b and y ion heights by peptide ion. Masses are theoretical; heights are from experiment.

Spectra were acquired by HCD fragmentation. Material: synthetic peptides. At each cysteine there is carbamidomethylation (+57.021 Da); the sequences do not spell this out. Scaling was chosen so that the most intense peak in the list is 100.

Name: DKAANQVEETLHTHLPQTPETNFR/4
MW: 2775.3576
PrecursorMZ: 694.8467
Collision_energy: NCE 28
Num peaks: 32
175.119 16 y_1
244.129 14 b_2
314.656 3 b_6(2+)
315.166 6 b_3
382.190 69 y_6(2+)
432.714 8 y_7(2+)
436.230 4 y_3
537.278 15 y_4
545.270 50 y_9(2+)
563.285 3 b_15(3+)
595.636 6 b_16(3+)
601.812 4 y_10(2+)
628.305 10 b_6
638.322 41 b_17(3+)
666.321 53 y_5
668.828 4 b_12(2+)
672.004 14 b_18(3+)
727.373 7 b_7
763.373 100 y_6
787.882 26 b_14(2+)
789.395 8 y_13(2+)
821.407 7 y_21(3+)
844.424 59 b_15(2+)
845.086 10 y_22(3+)
845.937 5 y_14(2+)
864.421 27 y_7
896.460 7 y_15(2+)
956.979 11 b_17(2+)
992.480 6 y_8
1007.503 12 b_18(2+)
1025.503 9 y_17(2+)
1089.532 10 y_9

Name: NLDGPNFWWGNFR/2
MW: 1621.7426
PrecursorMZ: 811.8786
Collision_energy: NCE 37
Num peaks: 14
175.119 26 y_1
228.134 31 b_2
322.187 14 y_2
343.161 10 b_3
400.183 2 b_4
436.230 8 y_3
493.252 70 y_4
679.331 100 y_5
865.410 84 y_6
1012.479 38 y_7
1126.522 17 y_8
1223.574 28 y_9
1280.596 64 y_10
1395.623 33 y_11

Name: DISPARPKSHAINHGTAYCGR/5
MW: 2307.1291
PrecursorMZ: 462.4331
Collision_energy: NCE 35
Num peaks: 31
175.119 32 y_1
196.589 4 y_3(2+)
229.118 43 b_2
232.140 33 y_2
278.121 11 y_4(2+)
313.639 3 y_5(2+)
316.150 4 b_3
364.163 3 y_6(2+)
392.171 86 y_3
433.248 23 b_8(2+)
452.879 6 y_12(3+)
461.203 22 y_8(2+)
481.890 7 y_13(3+)
518.225 13 y_9(2+)
545.294 8 b_10(2+)
555.234 93 y_4
574.767 10 y_10(2+)
585.308 5 b_17(3+)
610.285 31 y_11(2+)
626.271 100 y_5
632.652 20 y_17(3+)
640.341 8 b_6
665.003 22 y_18(3+)
678.815 7 y_12(2+)
694.013 8 y_19(3+)
722.331 7 y_13(2+)
727.319 57 y_6
784.341 63 y_7
834.905 4 y_15(2+)
921.400 5 y_8
1035.443 3 y_9

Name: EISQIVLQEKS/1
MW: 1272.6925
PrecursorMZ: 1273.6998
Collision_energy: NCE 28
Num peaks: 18
234.145 7 y_2
243.134 8 b_2
330.166 3 b_3
363.187 10 y_3
458.225 52 b_4
491.246 43 y_4
571.309 84 b_5
604.330 94 y_5
670.377 100 b_6
703.398 58 y_6
783.461 48 b_7
816.483 20 y_7
911.520 27 b_8
944.541 7 y_8
1031.573 19 y_9
1040.562 37 b_9
1144.657 4 y_10
1168.657 8 b_10

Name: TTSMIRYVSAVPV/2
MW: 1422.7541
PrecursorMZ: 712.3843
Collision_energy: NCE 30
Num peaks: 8
203.103 10 b_2
290.135 13 b_3
421.175 12 b_4
534.259 6 b_5
890.509 100 y_8
1003.594 32 y_9
1134.634 8 y_10
1221.666 17 y_11

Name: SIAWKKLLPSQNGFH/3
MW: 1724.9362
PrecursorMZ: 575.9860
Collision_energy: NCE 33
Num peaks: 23
156.077 100 y_1
201.123 48 b_2
272.160 13 b_3
303.145 6 y_2
360.167 7 y_3
393.680 53 y_7(2+)
450.222 4 y_8(2+)
458.240 5 b_4
470.803 3 b_8(2+)
474.210 12 y_4
570.812 3 y_10(2+)
602.268 5 y_5
634.859 17 y_11(2+)
689.300 28 y_6
714.430 3 b_6
727.899 8 y_12(2+)
763.417 28 y_13(2+)
786.353 79 y_7
827.514 8 b_7
899.437 11 y_8
940.598 11 b_8
1012.521 8 y_9
1140.616 7 y_10